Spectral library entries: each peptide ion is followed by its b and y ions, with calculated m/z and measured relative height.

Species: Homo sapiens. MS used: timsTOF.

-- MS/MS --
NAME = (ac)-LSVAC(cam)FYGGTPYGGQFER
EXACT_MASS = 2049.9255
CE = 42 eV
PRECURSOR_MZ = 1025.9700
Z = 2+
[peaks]
413.24: 85% = b4
451.23: 49% = y3
573.27: 92% = b5
636.31: 85% = y5
693.33: 91% = y6
720.34: 69% = b6
883.40: 41% = b7
953.45: 39% = y8
997.44: 100% = b9
1054.50: 70% = y9
1098.49: 59% = b10
1111.52: 62% = y10
1168.54: 60% = y11
1331.60: 35% = y12
1358.61: 56% = b12
1478.67: 28% = y13

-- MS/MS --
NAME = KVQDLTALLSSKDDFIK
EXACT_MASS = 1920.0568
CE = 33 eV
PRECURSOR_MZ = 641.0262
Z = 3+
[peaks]
356.23: 47% = b3
407.27: 38% = y3
426.73: 47% = y7²⁺
435.26: 52% = b8²⁺
470.24: 66% = y8²⁺
471.26: 21% = b4
491.80: 47% = b9²⁺
526.78: 62% = y9²⁺
584.34: 24% = b5
618.85: 63% = y11²⁺
637.32: 17% = y5
685.39: 19% = b6
756.43: 100% = b7
757.91: 58% = b14²⁺
765.41: 13% = y6
831.44: 36% = b15²⁺
847.45: 38% = y15²⁺
852.45: 79% = y7
869.51: 38% = b8
887.98: 60% = b16²⁺
896.99: 68% = y16²⁺
939.48: 43% = y8
982.59: 25% = b9
1052.56: 81% = y9
1069.63: 31% = b10
1156.66: 37% = b11
1165.65: 41% = y10
1236.68: 28% = y11
1337.73: 33% = y12

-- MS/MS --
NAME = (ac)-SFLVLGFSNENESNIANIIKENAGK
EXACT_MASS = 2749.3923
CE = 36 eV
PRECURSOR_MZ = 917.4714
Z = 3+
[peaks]
277.12: 76% = b2
390.20: 100% = b3
489.27: 21% = b4
750.90: 88% = y14²⁺
807.93: 47% = y15²⁺
1181.11: 48% = y22²⁺
1181.60: 85% = b21²⁺
1238.62: 57% = b22²⁺

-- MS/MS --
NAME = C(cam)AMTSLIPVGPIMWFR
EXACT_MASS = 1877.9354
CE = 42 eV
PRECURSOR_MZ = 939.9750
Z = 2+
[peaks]
232.08: 38% = b2
363.12: 100% = b3
464.16: 23% = b4
551.20: 25% = b5
639.31: 17% = y4
664.28: 26% = b6
777.36: 44% = b7
849.44: 36% = y6
906.47: 20% = y7
973.48: 20% = b9
1102.59: 55% = y9
1215.67: 27% = y10
1240.64: 17% = b12
1328.75: 48% = y11
1415.79: 15% = y12
1516.83: 18% = y13

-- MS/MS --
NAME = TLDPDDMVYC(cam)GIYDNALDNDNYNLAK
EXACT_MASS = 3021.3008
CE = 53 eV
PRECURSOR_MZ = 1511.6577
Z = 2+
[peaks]
608.34: 76% = y5
657.27: 77% = b6
788.31: 93% = b7
837.41: 65% = y7
887.38: 73% = b8
951.45: 57% = y8
1050.44: 64% = b9
1380.58: 100% = b12
1642.73: 66% = y14

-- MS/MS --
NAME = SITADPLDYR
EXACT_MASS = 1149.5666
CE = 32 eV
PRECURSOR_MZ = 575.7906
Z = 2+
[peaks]
201.12: 19% = b2
302.17: 24% = b3
338.18: 26% = y2
373.21: 14% = b4
453.21: 8% = y3
488.24: 25% = b5
566.29: 12% = y4
663.35: 70% = y5
778.37: 57% = y6
849.41: 46% = y7
950.46: 100% = y8
976.46: 11% = b9